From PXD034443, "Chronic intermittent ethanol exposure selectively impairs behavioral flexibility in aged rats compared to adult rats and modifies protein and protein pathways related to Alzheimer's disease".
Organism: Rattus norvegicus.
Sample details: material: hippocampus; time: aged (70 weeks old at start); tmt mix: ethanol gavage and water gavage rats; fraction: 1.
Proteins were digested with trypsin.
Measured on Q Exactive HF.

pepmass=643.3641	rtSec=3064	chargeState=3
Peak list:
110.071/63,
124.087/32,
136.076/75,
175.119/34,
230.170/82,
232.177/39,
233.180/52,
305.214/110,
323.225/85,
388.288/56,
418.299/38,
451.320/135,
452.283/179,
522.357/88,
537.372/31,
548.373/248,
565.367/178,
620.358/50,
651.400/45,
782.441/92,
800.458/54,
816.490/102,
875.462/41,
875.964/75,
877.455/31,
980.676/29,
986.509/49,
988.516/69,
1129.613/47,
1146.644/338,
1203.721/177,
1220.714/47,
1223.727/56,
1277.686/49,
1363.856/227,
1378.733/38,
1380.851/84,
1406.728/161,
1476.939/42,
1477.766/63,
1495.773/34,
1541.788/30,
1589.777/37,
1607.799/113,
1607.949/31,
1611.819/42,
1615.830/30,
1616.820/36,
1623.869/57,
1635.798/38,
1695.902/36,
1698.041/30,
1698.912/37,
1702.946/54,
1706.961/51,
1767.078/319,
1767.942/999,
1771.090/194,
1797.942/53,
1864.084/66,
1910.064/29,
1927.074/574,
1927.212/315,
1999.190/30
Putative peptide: (tmtpro)-LRENLTDMEAK(tmtpro) 99%
Modified residues: a TMTpro tag on the N-terminus and a TMTpro tag on K11; Precursor error: +0.6 ppm; Bond coverage: 5 of 10; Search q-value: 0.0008; Order not fixed by the main ion series: R2-D7
Identified fragments: 305.214: tag ion; 418.299: b1; 451.320: y1; 522.357: y2; 651.400: y3; 782.441: y4; 800.458: b4-NH3; 1129.613: b7-NH3; 1146.644: b7; 1277.686: b8; 1378.733: a9; 1406.728: b9; 1477.766: b10